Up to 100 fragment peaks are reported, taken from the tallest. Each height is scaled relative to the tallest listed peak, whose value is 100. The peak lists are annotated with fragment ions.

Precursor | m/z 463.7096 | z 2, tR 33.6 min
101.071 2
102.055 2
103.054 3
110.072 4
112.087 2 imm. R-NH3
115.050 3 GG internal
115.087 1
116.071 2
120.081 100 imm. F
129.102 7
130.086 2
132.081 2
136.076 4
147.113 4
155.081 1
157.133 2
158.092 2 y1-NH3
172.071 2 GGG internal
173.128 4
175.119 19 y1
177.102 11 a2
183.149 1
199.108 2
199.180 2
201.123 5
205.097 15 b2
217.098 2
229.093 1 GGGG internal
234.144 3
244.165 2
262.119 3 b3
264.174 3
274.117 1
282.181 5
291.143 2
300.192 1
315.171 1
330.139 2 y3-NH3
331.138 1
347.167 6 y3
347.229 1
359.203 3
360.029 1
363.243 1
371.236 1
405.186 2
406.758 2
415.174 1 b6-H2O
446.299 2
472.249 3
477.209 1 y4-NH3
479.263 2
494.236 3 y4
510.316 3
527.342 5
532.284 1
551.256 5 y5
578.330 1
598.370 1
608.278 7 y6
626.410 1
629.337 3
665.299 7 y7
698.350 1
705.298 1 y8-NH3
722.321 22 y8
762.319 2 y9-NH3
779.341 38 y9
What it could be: {"FGGGGGFGDR": "firm"}
Formula: C40H55N13O13 | Error: +0.5 ppm | Matched intensity: 71% | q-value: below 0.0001 | Source protein: ATP-dependent RNA helicase p62 (Rm62, P19109) | Neutral mass: 925.405 Da

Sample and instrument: In terms of species, the sample is from Drosophila melanogaster. Proteins were subjected to digestion with trypsin. MS instrument: Q Exactive | fragmentation: HCD.